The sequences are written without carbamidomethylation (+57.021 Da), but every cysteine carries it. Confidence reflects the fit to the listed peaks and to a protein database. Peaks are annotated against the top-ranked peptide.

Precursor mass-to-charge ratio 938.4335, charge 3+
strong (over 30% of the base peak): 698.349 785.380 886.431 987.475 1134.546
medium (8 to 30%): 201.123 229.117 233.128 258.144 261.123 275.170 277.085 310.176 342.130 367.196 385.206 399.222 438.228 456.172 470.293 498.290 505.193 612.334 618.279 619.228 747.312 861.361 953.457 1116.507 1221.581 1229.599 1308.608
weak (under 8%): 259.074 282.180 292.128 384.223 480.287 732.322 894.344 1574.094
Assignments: y2 +QK 275.170, y3 +Y 438.228, y5 +PY 698.349, y6 +S 785.380, y7 +T 886.431, y8 +T 987.475, y9 +F 1134.546, y10 +S 1221.581, y11 +S 1308.608, b2 +EV 229.117, b4 +VG 385.206, b5 +I 498.290, b6 +N 612.334, b9 +PDE 953.457, b10 +Y 1116.507, b11 +I 1229.599, y2-17 258.144, b3-18 310.176, b4-18 367.196, a2 201.123, a5 470.293, internal PY-28 233.128, internal EM[Oxidation]-18 259.074, internal PY 261.123, internal EM[Oxidation] 277.085, internal YQ 292.128, internal PDE 342.130, internal VGIN 384.223, internal NPDE 456.172, internal PDEY 505.193, internal PDEYI 618.279, internal PDEYIE 747.312
Peptide matches:
#1 EVVGINPDEYIEM[Oxidation]SSFTTSPYYQK | 99%
Modifications: oxidation on M13
Molecular formula: C126H185N27O44S
Calculated mass: 2812.2789 Da
Error: -0.1 ppm
Bond coverage: 16 of 23
Precursor neutral mass: 2812.279 Da
Order not fixed by the main ion series: E1-V2, V3-G4, P7-E9, E12-M13, P20-Y21, Q23-K24

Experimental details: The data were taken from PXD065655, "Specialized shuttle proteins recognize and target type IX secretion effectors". This one is from Flavobacterium johnsoniae. Sample details: strain: CJ1827 (streptomycin-resistant derivative of ATCC 17061); material: cell lysate; medium: Casitone Yeast Extract (CYE); extract: anti-GFP co-immunoprecipitation after DSSO cross-linking. The digesting enzyme was trypsin. Instrument used: Q Exactive Plus. Charge deconvolution was applied to those fragments whose charge was readable.